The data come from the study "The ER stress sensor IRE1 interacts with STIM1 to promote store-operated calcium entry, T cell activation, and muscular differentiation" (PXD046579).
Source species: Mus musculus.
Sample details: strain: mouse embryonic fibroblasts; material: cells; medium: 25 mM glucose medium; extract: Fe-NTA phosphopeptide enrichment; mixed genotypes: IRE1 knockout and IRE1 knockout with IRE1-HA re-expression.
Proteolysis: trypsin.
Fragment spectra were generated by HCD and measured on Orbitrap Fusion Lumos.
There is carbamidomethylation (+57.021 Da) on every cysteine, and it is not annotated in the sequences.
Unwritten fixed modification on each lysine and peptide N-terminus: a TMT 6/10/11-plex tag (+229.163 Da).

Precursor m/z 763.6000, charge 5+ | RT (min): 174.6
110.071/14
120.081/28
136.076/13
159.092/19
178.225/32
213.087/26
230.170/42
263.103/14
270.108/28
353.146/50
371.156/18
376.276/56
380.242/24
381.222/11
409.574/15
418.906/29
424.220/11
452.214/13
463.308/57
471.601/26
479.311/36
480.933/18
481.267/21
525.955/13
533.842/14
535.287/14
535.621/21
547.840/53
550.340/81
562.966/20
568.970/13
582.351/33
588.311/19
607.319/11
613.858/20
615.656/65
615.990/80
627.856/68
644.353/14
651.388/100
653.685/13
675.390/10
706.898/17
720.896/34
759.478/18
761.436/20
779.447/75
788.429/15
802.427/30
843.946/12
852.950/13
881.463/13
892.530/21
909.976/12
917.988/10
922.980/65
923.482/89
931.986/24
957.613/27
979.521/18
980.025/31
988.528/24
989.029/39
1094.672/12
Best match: KGDVVHCWYTGTLPDGTVFDTNIQTSSK
Confidence in the match: 99%
Modifications: only the fixed ones
Formula: C161[13C]12H268N39[15N]3O52S
Matched intensity: 73%
Cleavages seen: 16 of 27
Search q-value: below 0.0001
Organism: Mus musculus
Observed mass: 3812.964 Da
Order not shown by the fragments: K1-D3, P14-N22
Labelled peaks:
m/z 376.276: y1 +K
m/z 463.308: y2 +S
m/z 550.340: y3 +S
m/z 651.388: y4 +T
m/z 779.447: y5 +Q
m/z 892.530: y6 +I
m/z 759.478: b3 +KGD
m/z 380.242: b3++
m/z 957.613: b5 +VV
m/z 479.311: b5++
m/z 1094.672: b6 +H
m/z 547.840: b6++
m/z 627.856: b7++ +C
m/z 418.906: b7+++
m/z 720.896: b8++ +W
m/z 480.933: b8+++
m/z 802.427: b9++ +Y
m/z 535.287: b9+++
m/z 852.950: b10++ +T
m/z 568.970: b10+++
m/z 881.463: b11++ +G
m/z 931.986: b12++ +T
m/z 988.528: b13++ +L
m/z 761.436: y5-H2O
m/z 381.222: y5-H2O++
m/z 843.946: b10-H2O++
m/z 922.980: b12-H2O++
m/z 979.521: b13-H2O++
m/z 213.087: internal-PD
m/z 263.103: internal-FD
m/z 270.108: internal-PDG
m/z 371.156: internal-PDGT
m/z 110.071: immonium H
m/z 120.081: immonium F
m/z 136.076: immonium Y
m/z 159.092: immonium W
m/z 230.170: intact tag
m/z 481.267: b8+++ isotope
m/z 535.621: b9+++ isotope
m/z 923.482: b12-H2O++ isotope
m/z 980.025: b13-H2O++ isotope
m/z 989.029: b13++ isotope